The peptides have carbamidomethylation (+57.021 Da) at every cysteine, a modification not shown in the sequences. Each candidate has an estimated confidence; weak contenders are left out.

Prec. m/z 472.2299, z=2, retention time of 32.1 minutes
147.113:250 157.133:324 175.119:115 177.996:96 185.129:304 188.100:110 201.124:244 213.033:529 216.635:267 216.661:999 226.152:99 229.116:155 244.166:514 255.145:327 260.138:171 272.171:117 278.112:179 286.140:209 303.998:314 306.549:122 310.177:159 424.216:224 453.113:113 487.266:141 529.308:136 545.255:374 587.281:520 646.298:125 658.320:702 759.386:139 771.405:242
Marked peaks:
m/z 147.113: y1
m/z 286.140: b3
m/z 310.177: y2
m/z 424.216: y3
m/z 587.281: y4
m/z 658.320: y5
m/z 771.405: y6
Matches:
1. GDLAYNYK 99%
Modified residues: none
Molecular formula: C43H62N10O14
Intensity explained: 28%
Cleavages seen: 6 of 7
Order taken from the database: G1-D2

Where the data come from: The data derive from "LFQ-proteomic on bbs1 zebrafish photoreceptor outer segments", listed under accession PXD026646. In terms of species, the sample is from Danio rerio. Sample conditions: material: photoreceptor outer segments (retina); genotype: bbs1 knockout; time: adult, 5 months; extract: sucrose gradient enriched outer segments. Protein digestion was performed with trypsin. MS instrument: Q Exactive HF | fragmentation: HCD.